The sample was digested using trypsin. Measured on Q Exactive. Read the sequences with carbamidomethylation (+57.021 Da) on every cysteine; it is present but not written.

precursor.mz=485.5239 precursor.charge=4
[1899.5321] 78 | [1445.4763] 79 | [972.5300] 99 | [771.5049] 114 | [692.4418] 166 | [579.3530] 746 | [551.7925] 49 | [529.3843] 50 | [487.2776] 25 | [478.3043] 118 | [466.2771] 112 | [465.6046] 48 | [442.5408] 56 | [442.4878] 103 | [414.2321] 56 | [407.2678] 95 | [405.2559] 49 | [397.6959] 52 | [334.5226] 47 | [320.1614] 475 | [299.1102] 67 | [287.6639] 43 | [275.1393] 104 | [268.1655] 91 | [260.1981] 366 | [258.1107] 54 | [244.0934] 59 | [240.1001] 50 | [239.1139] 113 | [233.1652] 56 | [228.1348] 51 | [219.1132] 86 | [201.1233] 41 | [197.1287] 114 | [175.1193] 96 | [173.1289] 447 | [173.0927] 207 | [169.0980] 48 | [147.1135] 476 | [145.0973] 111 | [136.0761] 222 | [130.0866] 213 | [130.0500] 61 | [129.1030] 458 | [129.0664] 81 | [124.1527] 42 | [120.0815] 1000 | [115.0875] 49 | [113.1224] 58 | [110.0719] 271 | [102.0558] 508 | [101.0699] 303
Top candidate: VKHTPALNEEQITAFLK
How sure: 90%
Mods: none
Calculated monoisotopic mass: 1938.0575 Da
Mass error: +4.7 ppm
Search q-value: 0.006
Protein: DEAD box helicase DbpA/CsdA RNA-binding domain-containing protein (HMPREF9195_01777, A0AA87NLF7)
Position in protein: 2-18
Measured neutral mass: 1938.066 Da
Peaks accounted for: 147.1135 y1 +K, 260.1981 y2 +L, 407.2678 y3 +F, 478.3043 y4 +A, 579.3530 y5 +T, 692.4418 y6 +I, 466.2771 b4, 129.1030 y1-18, 130.0866 y1-17, 972.5300 b9-18, 145.0973 internal TA-28, 169.0980 internal PA, 173.0927 internal TA, 219.1132 internal AF, 228.1348 internal LN, 239.1139 internal HT, 240.1001 internal EQ-18, 244.0934 internal NE, 258.1107 internal EQ, 320.1614 internal TAF, 101.0699 imm Q, 102.0558 imm E, 110.0719 imm H, 120.0815 imm F